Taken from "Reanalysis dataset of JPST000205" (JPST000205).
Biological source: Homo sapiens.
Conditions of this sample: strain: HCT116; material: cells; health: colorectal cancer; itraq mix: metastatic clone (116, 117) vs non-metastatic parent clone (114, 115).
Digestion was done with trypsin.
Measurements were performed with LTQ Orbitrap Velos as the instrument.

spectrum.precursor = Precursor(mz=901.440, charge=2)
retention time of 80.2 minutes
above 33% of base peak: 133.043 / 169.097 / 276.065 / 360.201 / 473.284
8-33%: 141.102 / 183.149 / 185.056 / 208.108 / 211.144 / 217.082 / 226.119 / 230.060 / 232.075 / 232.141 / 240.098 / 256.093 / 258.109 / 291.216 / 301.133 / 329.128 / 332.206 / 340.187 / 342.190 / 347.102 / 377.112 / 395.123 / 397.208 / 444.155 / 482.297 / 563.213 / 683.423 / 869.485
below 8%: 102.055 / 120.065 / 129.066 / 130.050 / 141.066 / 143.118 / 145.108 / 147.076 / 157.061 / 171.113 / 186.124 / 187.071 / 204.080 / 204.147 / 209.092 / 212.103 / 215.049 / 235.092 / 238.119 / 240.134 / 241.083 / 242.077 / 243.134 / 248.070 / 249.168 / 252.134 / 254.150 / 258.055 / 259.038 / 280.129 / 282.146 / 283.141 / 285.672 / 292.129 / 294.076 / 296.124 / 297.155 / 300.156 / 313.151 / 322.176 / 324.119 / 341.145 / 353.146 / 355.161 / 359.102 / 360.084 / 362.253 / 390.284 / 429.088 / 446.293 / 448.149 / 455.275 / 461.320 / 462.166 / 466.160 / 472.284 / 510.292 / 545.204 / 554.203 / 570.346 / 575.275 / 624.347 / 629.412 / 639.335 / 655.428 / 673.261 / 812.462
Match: [iTRAQ4plex]-SQLPLEGLEQPAC[Carbamidomethyl]DT
Probability: 99%
Not ruled out: nothing close
Modifications: an iTRAQ 4-plex tag on the N-terminus and carbamidomethylation on C13
Calculated mass: 1800.8686 Da
Explained intensity: 51%
From protein: Serine/threonine-protein kinase MRCK beta (CDC42BPB, Q9Y5S2)
Residues: 1697-1711
Taxon: Homo sapiens
Observed mass: 1800.865 Da
Residues the ladder does not order: P4-L5, L8-Q10
Peak annotations: 102.055 y1-18, 120.065 y1, 133.043 Imm-C(cam), 145.108 intact tag, 204.147 a1, 217.082 y2-18, 232.141 b1, 235.092 y2, 282.146 int. LEG-18, 297.155 int. QPA, 300.156 int. LEG, 322.176 int. PLE-18, 329.128 int. PAC[Carbamidomethyl], 332.206 a2, 340.187 int. PLE, 342.190 b2-18, 347.102 int. AC[Carbamidomethyl]D, 355.161 int. EQP, 360.201 b2, 377.112 y3-18, 395.123 y3, 397.208 int. PLEG, 444.155 int. PAC[Carbamidomethyl]D, 448.149 y4-18, 455.275 b3-18, 466.160 y4, 473.284 b3, 510.292 int. PLEGL, 545.204 y5-18, 563.213 y5, 639.335 int. PLEGLE, 655.428 a5, 673.261 y6-18, 683.423 b5, 812.462 b6, 869.485 b7